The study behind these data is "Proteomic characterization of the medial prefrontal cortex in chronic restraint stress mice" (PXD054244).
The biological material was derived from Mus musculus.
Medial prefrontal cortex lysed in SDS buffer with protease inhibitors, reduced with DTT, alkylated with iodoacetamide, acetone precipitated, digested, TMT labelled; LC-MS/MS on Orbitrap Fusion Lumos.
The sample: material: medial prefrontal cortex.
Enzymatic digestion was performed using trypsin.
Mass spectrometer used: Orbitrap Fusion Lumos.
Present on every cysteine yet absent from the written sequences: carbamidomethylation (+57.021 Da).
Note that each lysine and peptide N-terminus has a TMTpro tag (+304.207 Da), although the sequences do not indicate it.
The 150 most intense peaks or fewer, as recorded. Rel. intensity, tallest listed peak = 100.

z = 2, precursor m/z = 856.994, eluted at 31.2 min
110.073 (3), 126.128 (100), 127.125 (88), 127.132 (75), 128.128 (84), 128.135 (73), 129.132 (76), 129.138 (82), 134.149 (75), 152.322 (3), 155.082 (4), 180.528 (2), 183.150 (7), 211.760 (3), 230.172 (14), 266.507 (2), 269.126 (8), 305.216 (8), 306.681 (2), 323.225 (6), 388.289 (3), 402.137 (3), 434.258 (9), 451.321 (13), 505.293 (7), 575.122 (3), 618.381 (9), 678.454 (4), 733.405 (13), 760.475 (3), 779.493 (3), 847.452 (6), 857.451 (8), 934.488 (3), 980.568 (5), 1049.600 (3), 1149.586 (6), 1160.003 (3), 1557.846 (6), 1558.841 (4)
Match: EALDNSTNLK
Match confidence: 99%
Not ruled out: none
Modifications: only the fixed ones; Theoretical neutral mass: 1711.9602 Da; Explained intensity: 89%; Bond coverage: 9 of 9; Protein: Tectonin beta-propeller repeat-containing protein 1 (Tecpr1, Q80VP0); Location: 433-442; Protein's organism: Mus musculus; Observed mass: 1711.973 Da
Ions assigned:
tag reporter	126.128
tag reporter	127.125
tag reporter	128.128
tag reporter	129.138
tag reporter	129.132
tag reporter	127.132
tag reporter	134.149
tag reporter	128.135
b4	733.405
y1	451.321
b1	434.258
b3	618.381
cleaved tag	305.216
b2	505.293
b8	1149.586
b5	847.452
y6	980.568
y3	678.454
b6	934.488
y4	779.493